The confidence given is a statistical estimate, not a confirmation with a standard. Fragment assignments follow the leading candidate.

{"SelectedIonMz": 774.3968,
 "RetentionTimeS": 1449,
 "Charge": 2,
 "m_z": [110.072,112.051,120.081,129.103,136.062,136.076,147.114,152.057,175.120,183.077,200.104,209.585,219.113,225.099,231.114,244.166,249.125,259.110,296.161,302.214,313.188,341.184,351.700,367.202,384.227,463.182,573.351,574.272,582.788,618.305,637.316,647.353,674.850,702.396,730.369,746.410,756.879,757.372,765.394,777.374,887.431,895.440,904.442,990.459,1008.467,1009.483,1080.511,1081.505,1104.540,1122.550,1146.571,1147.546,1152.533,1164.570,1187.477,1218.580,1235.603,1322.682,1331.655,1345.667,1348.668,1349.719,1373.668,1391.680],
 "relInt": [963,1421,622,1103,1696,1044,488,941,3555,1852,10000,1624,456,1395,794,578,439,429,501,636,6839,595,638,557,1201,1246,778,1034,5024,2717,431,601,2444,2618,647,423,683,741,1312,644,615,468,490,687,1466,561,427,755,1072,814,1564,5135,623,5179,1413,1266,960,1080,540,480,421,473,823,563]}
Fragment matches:
y1	175.12
y4	573.35
y5	702.40
y7	904.44
y9	1164.57
y9^2	582.79
y10	1235.60
y10^2	618.31
y11	1348.67
y11^2	674.85
b2	200.10
b3	313.19
b4	384.23
b12	1373.67
y7-17	887.43
y9-18	1146.57
y9-17	1147.55
y9-17^2	574.27
y10-17	1218.58
y11-17	1331.66
y12-17^2	730.37
b2-17	183.08
b3-17	296.16
b4-17	367.20
p-18^2	765.39
int(PYSD)	463.18
imm. Y	136.08
What it could be: {"AQLAPYSDQ(deam)LRER": "99%"}
Molecular formula: C66H106N20O23
Error: +3.3 ppm
Explained intensity: 67%
Cleavages seen: 7 of 12
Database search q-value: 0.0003
Source protein: Apolipoprotein A-I (APOA1, A0A452S0P0)
Position in protein: 184-196
Order not shown by the fragments: A1-Q2, P5-Y6, S7-D8, L10-E12

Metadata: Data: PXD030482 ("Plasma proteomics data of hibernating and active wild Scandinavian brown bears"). The biological source of the sample is Ursus arctos arctos. EDTA plasma denatured with deoxycholate, reduced, alkylated, 50K MWCO filtration, permeate trypsin digested, StageTip desalted; nanoLC (C18, 60 min gradient) Q Exactive HF, data-dependent top-20 HCD, positive mode. The sample: material: blood plasma (EDTA); extract: 50K MWCO filter permeate. The digesting enzyme was trypsin. MS2 spectra: HCD, acquired on Q Exactive HF.